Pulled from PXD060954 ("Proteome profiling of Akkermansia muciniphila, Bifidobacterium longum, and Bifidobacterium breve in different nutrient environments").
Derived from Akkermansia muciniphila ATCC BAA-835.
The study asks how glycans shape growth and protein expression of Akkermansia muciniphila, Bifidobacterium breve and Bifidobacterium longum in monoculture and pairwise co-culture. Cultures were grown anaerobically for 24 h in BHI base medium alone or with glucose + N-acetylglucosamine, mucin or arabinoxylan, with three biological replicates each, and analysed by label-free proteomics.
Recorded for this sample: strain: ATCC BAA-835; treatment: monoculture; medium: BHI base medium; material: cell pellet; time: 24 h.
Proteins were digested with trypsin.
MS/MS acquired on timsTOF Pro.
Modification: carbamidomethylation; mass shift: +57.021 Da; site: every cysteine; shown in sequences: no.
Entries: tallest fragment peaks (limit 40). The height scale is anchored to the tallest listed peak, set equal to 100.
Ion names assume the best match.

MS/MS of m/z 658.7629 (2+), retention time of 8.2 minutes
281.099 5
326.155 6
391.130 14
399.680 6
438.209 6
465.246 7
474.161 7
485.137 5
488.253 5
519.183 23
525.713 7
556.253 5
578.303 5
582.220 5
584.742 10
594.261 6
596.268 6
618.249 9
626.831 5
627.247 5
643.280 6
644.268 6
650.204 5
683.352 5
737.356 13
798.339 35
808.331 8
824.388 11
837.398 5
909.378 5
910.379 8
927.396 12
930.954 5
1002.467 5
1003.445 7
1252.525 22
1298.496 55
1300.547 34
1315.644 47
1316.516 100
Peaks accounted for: {"y_5": 594.26, "y_7": 798.34, "y_7++": 399.68, "b_3": 391.13, "b_4": 519.18, "y_8-NH3": 909.38}
Assignment: M[+15.9949]NEQFGEGTCK (fairly high, 90%)
Molecular formula: C52H81N15O21S2
Calculated mass: 1315.5173 Da
Backbone bonds with an ion: 3 of 10
Species: Akkermansia muciniphila
Observed mass: 1315.511 Da